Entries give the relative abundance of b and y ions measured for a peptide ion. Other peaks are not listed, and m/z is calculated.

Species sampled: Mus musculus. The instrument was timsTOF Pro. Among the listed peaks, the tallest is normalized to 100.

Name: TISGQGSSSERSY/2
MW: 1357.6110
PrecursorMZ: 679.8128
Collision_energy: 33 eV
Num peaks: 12
302.171 38 b3
425.214 58 y3
487.251 36 b5
554.257 68 y4
631.305 100 b7
641.289 33 y5
718.337 78 b8
728.321 85 y6
815.353 56 y7
872.374 68 y8
1000.433 11 y9
1057.454 80 y10

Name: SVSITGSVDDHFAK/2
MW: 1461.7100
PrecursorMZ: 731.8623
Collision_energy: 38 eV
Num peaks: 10
488.271 100 b5
502.277 59 y4
617.304 51 y5
632.325 80 b7
731.393 67 b8
732.331 55 y6
831.400 48 y7
918.432 38 y8
975.453 62 y9
1076.501 94 y10

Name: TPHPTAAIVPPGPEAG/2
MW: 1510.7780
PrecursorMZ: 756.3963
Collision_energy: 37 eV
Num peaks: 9
336.167 33 b3
373.172 37 y4
527.246 34 y6
624.299 100 y7
676.341 22 b7
723.367 27 y8
789.425 20 b8
888.494 77 b9
985.547 11 b10